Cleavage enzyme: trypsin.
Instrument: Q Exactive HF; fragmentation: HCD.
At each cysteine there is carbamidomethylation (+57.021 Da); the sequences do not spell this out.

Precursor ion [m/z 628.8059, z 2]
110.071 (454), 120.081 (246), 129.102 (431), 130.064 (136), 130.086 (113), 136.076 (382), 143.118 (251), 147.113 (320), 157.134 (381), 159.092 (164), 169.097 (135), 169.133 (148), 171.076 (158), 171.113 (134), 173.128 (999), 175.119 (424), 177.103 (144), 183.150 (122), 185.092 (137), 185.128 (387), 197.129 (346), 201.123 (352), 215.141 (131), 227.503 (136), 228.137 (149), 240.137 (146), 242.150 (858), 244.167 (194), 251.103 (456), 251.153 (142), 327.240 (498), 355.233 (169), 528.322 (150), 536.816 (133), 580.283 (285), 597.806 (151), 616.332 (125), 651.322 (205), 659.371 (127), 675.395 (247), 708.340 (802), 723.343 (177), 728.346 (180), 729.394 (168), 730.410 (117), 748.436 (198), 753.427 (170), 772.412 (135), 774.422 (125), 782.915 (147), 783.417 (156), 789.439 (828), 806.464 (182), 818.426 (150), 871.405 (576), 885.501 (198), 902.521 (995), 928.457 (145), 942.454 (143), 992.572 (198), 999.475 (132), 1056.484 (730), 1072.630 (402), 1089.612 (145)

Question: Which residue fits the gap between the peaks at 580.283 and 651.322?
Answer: The separation is 71.039, consistent with alanine (A) at residue mass 71.037.

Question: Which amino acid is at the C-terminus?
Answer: Residue: arginine (R).

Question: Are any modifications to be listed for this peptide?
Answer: No, none to report.

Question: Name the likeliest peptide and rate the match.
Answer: SLGGAYGAGGFGSR - near certain, 99%

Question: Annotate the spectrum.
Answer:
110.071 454 unassigned
120.081 246 immonium F
129.102 431 unassigned
130.064 136 unassigned
130.086 113 unassigned
136.076 382 immonium Y
143.118 251 unassigned
147.113 320 unassigned
157.134 381 unassigned
159.092 164 unassigned
169.097 135 unassigned
169.133 148 unassigned
171.076 158 unassigned
171.113 134 unassigned
173.128 999 a2
175.119 424 y1
177.103 144 unassigned
183.150 122 unassigned
185.092 137 unassigned
185.128 387 unassigned
197.129 346 unassigned
201.123 352 b2
215.141 131 unassigned
227.503 136 unassigned
228.137 149 unassigned
240.137 146 b3-H2O
242.150 858 unassigned
244.167 194 unassigned
251.103 456 unassigned
251.153 142 unassigned
327.240 498 unassigned
355.233 169 unassigned
528.322 150 unassigned
536.816 133 unassigned
580.283 285 y6
597.806 151 unassigned
616.332 125 unassigned
651.322 205 y7
659.371 127 unassigned
675.395 247 unassigned
708.340 802 y8
723.343 177 unassigned
728.346 180 unassigned
729.394 168 unassigned
730.410 117 unassigned
748.436 198 unassigned
753.427 170 unassigned
772.412 135 unassigned
774.422 125 unassigned
782.915 147 unassigned
783.417 156 unassigned
789.439 828 unassigned
806.464 182 unassigned
818.426 150 unassigned
871.405 576 y9
885.501 198 unassigned
902.521 995 unassigned
928.457 145 unassigned
942.454 143 unassigned
992.572 198 unassigned
999.475 132 unassigned
1056.484 730 y12
1072.630 402 unassigned
1089.612 145 unassigned

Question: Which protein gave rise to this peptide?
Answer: Keratin, type II cytoskeletal 5 (KRT5, Q5XQN5), residues 50 to 63.